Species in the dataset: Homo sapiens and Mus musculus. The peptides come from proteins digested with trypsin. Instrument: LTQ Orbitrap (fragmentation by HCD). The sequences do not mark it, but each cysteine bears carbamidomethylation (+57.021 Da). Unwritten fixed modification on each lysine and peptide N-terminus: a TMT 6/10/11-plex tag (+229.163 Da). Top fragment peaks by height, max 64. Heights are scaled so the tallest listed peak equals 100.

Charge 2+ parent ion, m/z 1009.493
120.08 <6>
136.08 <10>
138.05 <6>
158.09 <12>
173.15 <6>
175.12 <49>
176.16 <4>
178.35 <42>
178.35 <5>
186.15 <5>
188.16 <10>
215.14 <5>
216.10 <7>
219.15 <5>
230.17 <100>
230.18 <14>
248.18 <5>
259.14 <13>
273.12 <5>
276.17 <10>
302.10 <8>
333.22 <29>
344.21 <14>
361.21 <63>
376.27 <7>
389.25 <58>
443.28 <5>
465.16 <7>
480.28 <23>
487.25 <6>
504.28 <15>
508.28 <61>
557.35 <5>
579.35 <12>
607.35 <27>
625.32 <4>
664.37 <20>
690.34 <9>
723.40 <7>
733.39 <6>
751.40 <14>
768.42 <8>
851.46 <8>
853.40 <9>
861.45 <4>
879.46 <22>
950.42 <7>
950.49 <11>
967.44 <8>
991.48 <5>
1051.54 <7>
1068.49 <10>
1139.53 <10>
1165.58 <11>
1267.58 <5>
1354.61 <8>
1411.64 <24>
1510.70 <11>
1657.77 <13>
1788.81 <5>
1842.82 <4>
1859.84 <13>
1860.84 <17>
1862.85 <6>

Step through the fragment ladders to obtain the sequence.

The precursor is at m/z 1009.493, its charge is 2+, and its neutral mass is 2016.971 Da.

y series, C-terminal residue first, counted from water plus a proton (19.018):
y1 175.12: +156.10 = R
y2 276.17: +101.05 = T
y3 389.25: +113.08 = L/I
y4 504.28: +115.03 = D
y ion 690.34: +186.06 = a gap that fits W, or A + D, or E + G (order open)
y ion 853.40: +163.06 = Y
y ion 967.44: +114.04 = N
y ion 1068.49: +101.05 = T
y ion 1139.53: +71.04 = A
y ion 1267.58: +128.05 = Q
y ion 1354.61: +87.03 = S
y ion 1411.64: +57.03 = G
y ion 1510.70: +99.06 = V
y ion 1657.77: +147.07 = F
What remains between the final y ion and the whole peptide (MH+)? 360.21 = M with the terminal +229.16

b series read N-terminus first; origin at a proton (1.007):
b1 361.21: +360.20 = M with the terminal +229.16
b2 508.28: +147.07 = F
b3 607.35: +99.07 = V
b4 664.37: +57.02 = G
b5 751.40: +87.03 = S
b6 879.46: +128.06 = Q
b7 950.49: +71.03 = A
b8 1051.54: +101.05 = T
b9 1165.58: +114.04 = N

Combined: MFVGSQATNY{186.06}DLTR. These steps give only the mass of each gap. Leu and Ile weigh the same, so both are written L.

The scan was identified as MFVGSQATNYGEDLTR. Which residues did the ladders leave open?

186.06: GE, 186.064 by calculation
Peptide mass: 2016.978 Da (calculated).

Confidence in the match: 99%
Interpreted peaks: imm(F) at 120.08; imm(Y) at 136.08; y1-NH3+ at 158.09; y1+ at 175.12; internal LT at 215.14; internal SQ at 216.10; cleaved tag at 230.17; y2-NH3+ at 259.14; internal GSQ at 273.12; y2+ at 276.17; internal GED at 302.10; a1+ at 333.22; b1+ at 361.21; y3+ at 389.25; internal YGED at 465.16; a2+ at 480.28; y4-NH3+ at 487.25; y4+ at 504.28; b2+ at 508.28; a3+ at 579.35; b3+ at 607.35; b4+ at 664.37; y6+ at 690.34; a5+ at 723.40; b5-H2O+ at 733.39; b5+ at 751.40; a6+ at 851.46; y7+ at 853.40; b6-H2O+ at 861.45; b6+ at 879.46; y8-NH3+ at 950.42; b7+ at 950.49; y8+ at 967.44; b8+ at 1051.54; y9+ at 1068.49; y10+ at 1139.53; b9+ at 1165.58; y11+ at 1267.58; y12+ at 1354.61; y13+ at 1411.64; y14+ at 1510.70; y15+ at 1657.77